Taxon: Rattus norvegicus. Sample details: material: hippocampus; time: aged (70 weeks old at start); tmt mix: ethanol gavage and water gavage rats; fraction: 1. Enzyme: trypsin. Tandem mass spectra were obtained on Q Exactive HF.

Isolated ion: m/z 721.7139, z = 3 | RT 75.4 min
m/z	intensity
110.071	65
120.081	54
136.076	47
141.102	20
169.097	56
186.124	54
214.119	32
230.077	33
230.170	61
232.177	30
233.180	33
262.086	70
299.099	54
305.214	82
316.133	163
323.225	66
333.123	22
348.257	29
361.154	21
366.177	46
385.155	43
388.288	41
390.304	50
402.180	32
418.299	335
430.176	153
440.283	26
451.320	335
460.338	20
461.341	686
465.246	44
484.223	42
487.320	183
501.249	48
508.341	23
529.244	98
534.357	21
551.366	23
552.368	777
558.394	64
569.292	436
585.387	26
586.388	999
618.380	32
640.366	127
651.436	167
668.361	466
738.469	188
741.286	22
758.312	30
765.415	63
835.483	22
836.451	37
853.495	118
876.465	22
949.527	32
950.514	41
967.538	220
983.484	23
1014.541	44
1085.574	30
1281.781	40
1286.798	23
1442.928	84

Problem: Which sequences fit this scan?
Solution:
* [+304.2071]-LC[+47.9847]VPAM[+15.9949]NVNDSVTK[+304.2071] - 0.90

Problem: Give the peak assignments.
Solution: y1 (451.320); y2 (552.368); y3 (651.436); y4 (738.469); y5 (853.495); y6 (967.538); b1 (418.299); b2 (569.292); b3 (668.361); b4 (765.415); b5 (836.451); b6 (983.484); y2-18 (534.357); y5-18 (835.483); y6-18 (949.527); y6-17 (950.514); a1 (390.304); a3 (640.366); internal PA-28 (141.102); internal PA (169.097); internal NV-28 (186.124); internal NV (214.119); internal ND (230.077); internal M[+15.9949]N (262.086); internal PAM[+15.9949] (316.133); internal AM[+15.9949]N (333.123); internal M[+15.9949]NV (361.154); internal PAM[+15.9949]N (430.176); internal PAM[+15.9949]NV (529.244); intact tag (305.214)

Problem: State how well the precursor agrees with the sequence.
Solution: m/z calculated: 721.7142. Resulting error: -0.4 ppm.